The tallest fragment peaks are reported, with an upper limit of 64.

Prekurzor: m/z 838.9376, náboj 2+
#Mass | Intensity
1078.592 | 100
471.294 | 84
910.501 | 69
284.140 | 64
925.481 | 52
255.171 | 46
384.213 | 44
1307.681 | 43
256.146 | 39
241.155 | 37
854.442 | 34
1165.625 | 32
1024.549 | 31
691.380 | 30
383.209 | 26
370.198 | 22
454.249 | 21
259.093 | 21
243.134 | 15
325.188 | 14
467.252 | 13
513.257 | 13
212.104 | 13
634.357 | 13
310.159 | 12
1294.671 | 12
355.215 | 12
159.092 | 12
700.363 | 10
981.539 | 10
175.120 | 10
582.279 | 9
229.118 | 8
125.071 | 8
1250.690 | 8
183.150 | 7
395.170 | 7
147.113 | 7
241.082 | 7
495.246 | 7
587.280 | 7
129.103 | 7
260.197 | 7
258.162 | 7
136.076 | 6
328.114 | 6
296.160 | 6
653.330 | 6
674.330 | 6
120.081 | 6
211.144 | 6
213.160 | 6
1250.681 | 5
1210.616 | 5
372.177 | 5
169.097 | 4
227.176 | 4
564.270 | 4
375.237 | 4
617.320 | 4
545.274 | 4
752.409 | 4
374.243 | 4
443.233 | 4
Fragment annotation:
147.11 → y1
260.20 → y2
374.24 → y3
471.29 → y4
634.36 → y5
691.38 → y6
854.44 → y7
925.48 → y8
1024.55 → y9
1307.68 → y11
241.16 → b2
370.20 → b3
467.25 → b4
653.33 → b5
129.10 → y1-H2O
213.16 → a2
325.19 → internal PNL
383.21 → internal PWV
454.25 → internal PWVA
674.33 → internal PWVAYG
136.08 → imm(Y)
159.09 → imm(W)
Best match: [+27.9949]-IVEPWVAYGYPNLK (90%)
Calculated monoisotopic mass: 1675.8610 Da | Mass error: -0.2 ppm | Intensity explained: 42% | Protein match: 60S ribosomal protein L7 (SMACR_02108, A0A8S8ZG88) | Position in protein: 134-147 | Taxon: Sordaria macrospora

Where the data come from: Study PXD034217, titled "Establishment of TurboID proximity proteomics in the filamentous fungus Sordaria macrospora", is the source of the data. Sampled organism(s): Sordaria macrospora. Experimental condition: material: mycelium; medium: Sordaria Westergaard's medium with 50 nM biotin and 40 mg/L arginine; time: 4 days growth; treatment: biotin boost 10 µM, 30 min; extract: biotin affinity purification (Strep-Tactin). Proteins were digested with trypsin. Instrument | Q Exactive HF. These are deconvoluted peaks, so an ion of higher charge, the precursor included, can appear at its 1+ m/z.